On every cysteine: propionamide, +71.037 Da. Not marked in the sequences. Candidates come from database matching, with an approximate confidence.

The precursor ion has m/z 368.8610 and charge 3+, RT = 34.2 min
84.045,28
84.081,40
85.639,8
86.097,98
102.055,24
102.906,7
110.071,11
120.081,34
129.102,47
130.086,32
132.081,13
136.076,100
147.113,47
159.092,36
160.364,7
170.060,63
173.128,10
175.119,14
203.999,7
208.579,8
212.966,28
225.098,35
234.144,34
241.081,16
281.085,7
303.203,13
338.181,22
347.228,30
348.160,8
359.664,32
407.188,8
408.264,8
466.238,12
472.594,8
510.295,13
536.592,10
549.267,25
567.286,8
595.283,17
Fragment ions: 147.113 y1 +K, 234.144 y2 +S, 347.228 y3 +L, 510.295 y4 +Y, 225.098 b2 +SH, 338.181 b3 +L, 466.238 b4 +Q, 595.283 b5 +E, 129.102 y1-18, 130.086 y1-17, 567.286 a5, 84.045 immonium E-18, 84.081 immonium K-17, 86.097 immonium L/I, 102.055 immonium E, 110.071 immonium H, 136.076 immonium Y
Peptide: SHLQEYLSK
Probability: 99%
Modified residues: none; Formula: C49H77N13O16; Calculated mass: 1103.5611 Da; Precursor mass error: +0.0 ppm; Explained intensity: 62%; Bonds covered: 7 of 8; Precursor neutral mass: 1103.561 Da

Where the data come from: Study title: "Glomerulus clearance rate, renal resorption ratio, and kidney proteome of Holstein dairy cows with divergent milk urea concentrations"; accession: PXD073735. Organism of origin: Bos taurus. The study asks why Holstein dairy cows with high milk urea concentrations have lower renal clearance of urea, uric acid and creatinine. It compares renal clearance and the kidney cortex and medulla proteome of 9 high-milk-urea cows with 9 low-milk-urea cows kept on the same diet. The sample: strain: German Holstein; material: kidney cortex and medulla; medium: total mixed ration, 15% crude protein. The digesting enzyme was trypsin. The data come from Q Exactive HF.